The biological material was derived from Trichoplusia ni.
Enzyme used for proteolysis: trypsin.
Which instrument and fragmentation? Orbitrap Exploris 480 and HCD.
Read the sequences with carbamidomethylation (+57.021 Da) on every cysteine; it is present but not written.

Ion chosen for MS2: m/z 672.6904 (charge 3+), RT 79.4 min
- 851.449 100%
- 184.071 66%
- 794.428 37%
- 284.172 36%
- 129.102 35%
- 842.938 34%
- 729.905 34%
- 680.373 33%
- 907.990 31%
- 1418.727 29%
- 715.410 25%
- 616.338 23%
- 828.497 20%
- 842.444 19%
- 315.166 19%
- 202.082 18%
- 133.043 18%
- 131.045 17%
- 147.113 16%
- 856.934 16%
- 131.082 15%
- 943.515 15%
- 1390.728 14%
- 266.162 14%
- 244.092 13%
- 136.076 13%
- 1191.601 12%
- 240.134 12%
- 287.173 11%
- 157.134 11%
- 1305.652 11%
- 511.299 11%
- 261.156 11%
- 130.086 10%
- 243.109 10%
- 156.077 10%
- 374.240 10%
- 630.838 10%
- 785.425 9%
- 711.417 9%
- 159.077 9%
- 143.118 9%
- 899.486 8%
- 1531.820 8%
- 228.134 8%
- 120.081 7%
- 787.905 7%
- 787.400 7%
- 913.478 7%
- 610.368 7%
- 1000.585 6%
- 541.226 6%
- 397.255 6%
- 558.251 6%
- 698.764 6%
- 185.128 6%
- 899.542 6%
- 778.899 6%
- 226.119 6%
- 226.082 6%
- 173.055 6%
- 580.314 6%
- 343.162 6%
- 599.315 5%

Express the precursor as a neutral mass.
2015.049 Da = 3 × (m/z − 1.00728).

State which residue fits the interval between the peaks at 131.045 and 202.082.
Observed difference: 71.037. Matching residue: alanine (A). Residue mass: 71.037.

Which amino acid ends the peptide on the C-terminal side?
It is lysine (K).

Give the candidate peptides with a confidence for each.
1. [Carbamyl]-SAINEVVTREYTVNLHK | fairly high

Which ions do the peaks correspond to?
129.102	y1-18
130.086	y1-17
131.045	b1
136.076	immonium Y
147.113	y1
157.134	internal-AI-28
184.071	b2-18
185.128	internal-AI
202.082	b2
226.082	internal-NE-18
228.134	internal-IN
244.092	internal-NE
266.162	y2-18
284.172	y2
287.173	a3
315.166	b3
343.162	internal-NEV
397.255	y3
511.299	y4
541.226	b5-17
558.251	b5
580.314	y9^2
610.368	y5
630.838	y10^2
680.373	y11^2
711.417	y6
729.905	y12^2
785.425	y13-18^2
794.428	y13^2
842.444	y14-18^2
842.938	y14-17^2
851.449	y14^2
899.486	y15-17^2
907.990	y15^2
943.515	y16^2
1305.652	b11

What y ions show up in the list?
y1, y2, y3, y4, y5, y6, y9, y10, y11, y12, y13, y14, y15 and y16.

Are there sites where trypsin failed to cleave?
Missed cleavage count: 1; located after R9.

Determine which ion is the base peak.
It is y14^2 at m/z 851.449: the last 14 residues (NEVVTREYTVNLHK), charge 2+.

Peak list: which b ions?
b1, b2, b3, b5 and b11.